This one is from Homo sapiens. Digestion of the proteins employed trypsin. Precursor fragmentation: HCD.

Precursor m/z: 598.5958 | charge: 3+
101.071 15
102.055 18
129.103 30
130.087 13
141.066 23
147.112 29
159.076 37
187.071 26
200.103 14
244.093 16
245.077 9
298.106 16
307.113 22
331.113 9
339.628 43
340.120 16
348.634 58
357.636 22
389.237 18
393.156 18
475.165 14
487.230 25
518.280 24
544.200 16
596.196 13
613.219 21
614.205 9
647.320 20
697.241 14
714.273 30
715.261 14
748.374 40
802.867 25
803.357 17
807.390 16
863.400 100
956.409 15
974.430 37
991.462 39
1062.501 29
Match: QGEDNSTAQDTEELEK [confident, 99%]
PTMs: none
Molecular formula: C70H112N20O35
Theoretical neutral mass: 1792.7599 Da
Precursor error: +3.2 ppm
Explained intensity: 68%
Cleavages seen: 9 of 15
Organism: Homo sapiens
Neutral mass: 1792.766 Da
Peak assignments:
ion	m/z
a1	101.071
imm. E	102.055
y1-H2O	129.103
y1-NH3	130.087
y1	147.112
internal-GE-CO	159.076
internal-GE	187.071
internal-AQ	200.103
internal-QD	244.093
internal-ED	245.077
b3-NH3	298.106
y3	389.237
internal-DTEE	475.165
y8-H2O++	487.230
y4	518.280
b5	544.200
b6-H2O	613.219
b6-NH3	614.205
y5	647.320
b7-H2O	714.273
b7-NH3	715.261
y6	748.374
y7	863.400
y8-NH3	974.430
y8	991.462
y9	1062.501